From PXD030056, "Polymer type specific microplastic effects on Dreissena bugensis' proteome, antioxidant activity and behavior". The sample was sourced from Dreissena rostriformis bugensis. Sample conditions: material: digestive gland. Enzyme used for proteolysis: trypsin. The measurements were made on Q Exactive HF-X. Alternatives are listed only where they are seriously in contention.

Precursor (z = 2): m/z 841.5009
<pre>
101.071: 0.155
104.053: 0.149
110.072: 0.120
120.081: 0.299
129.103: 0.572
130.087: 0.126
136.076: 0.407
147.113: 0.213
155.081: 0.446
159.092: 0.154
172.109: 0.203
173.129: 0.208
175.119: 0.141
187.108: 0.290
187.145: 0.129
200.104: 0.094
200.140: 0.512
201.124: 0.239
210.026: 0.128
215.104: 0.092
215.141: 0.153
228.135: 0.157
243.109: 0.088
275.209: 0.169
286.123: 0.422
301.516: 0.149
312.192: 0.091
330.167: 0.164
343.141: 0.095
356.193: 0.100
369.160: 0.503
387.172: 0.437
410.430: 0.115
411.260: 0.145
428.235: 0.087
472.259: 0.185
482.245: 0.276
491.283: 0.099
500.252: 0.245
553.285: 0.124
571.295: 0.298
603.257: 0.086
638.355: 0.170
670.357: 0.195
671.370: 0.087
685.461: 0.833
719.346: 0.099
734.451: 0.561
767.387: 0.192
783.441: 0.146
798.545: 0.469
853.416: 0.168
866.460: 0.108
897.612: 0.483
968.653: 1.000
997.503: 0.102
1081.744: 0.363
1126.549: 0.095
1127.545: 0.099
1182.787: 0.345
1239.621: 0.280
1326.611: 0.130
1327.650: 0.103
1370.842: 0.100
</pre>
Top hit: DVPGMTIAVIPTLVKK
Conf.: 0.99
Chemical formula: C77H136N18O21S; Calculated monoisotopic mass: 1680.9848 Da; Precursor mass error: +1.4 ppm; Intensity explained: 49%; Bond coverage: 10 of 15; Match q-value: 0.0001; Protein match: Uncharacterized protein (DPMN_014660, A0A9D4NA31); Neutral mass: 1680.987 Da
Fragment annotation:
<pre>
101.071: 0.155 (?)
104.053: 0.149 (imm. M)
110.072: 0.120 (?)
120.081: 0.299 (?)
129.103: 0.572 (y1-18)
130.087: 0.126 (y1-17)
136.076: 0.407 (?)
147.113: 0.213 (y1)
155.081: 0.446 (?)
159.092: 0.154 (?)
172.109: 0.203 (?)
173.129: 0.208 (?)
175.119: 0.141 (?)
187.108: 0.290 (a2)
187.145: 0.129 (?)
200.104: 0.094 (?)
200.140: 0.512 (?)
201.124: 0.239 (?)
210.026: 0.128 (?)
215.104: 0.092 (b2)
215.141: 0.153 (?)
228.135: 0.157 (?)
243.109: 0.088 (?)
275.209: 0.169 (y2)
286.123: 0.422 (internal PGM)
301.516: 0.149 (?)
312.192: 0.091 (internal IPT)
330.167: 0.164 (?)
343.141: 0.095 (?)
356.193: 0.100 (?)
369.160: 0.503 (?)
387.172: 0.437 (internal PGMT)
410.430: 0.115 (?)
411.260: 0.145 (internal VIPT)
428.235: 0.087 (?)
472.259: 0.185 (?)
482.245: 0.276 (?)
491.283: 0.099 (?)
500.252: 0.245 (internal PGMTI)
553.285: 0.124 (?)
571.295: 0.298 (internal PGMTIA)
603.257: 0.086 (?)
638.355: 0.170 (?)
670.357: 0.195 (?)
671.370: 0.087 (?)
685.461: 0.833 (y6)
719.346: 0.099 (?)
734.451: 0.561 (y14^2)
767.387: 0.192 (?)
783.441: 0.146 (?)
798.545: 0.469 (y7)
853.416: 0.168 (?)
866.460: 0.108 (?)
897.612: 0.483 (y8)
968.653: 1.000 (y9)
997.503: 0.102 (?)
1081.744: 0.363 (y10)
1126.549: 0.095 (?)
1127.545: 0.099 (?)
1182.787: 0.345 (y11)
1239.621: 0.280 (?)
1326.611: 0.130 (?)
1327.650: 0.103 (?)
1370.842: 0.100 (y13)
</pre>